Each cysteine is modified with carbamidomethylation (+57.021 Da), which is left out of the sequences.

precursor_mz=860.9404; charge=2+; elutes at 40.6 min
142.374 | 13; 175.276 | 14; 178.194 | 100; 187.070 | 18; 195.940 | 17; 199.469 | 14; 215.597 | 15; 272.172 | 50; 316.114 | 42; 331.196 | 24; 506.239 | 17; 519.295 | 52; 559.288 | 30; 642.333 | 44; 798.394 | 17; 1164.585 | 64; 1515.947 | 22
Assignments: 187.070 b2; 316.114 b3; 642.333 y5; 1164.585 y10
Possible sequences:
* GEELKGHNTLPSPWR, 90%
Chemical formula: C76H117N23O23
Backbone bonds with an ion: 4 of 14
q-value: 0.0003
Observed mass: 1719.866 Da

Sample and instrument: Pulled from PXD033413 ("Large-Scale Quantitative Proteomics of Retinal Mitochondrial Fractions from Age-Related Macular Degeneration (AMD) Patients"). Source organism: Homo sapiens. Sample conditions: material: retinal pigment epithelium, organelle-enriched fraction; clinical group: early AMD (Minnesota Grading System stage 2). Cleaved with trypsin. Spectrometer: Orbitrap Fusion Lumos.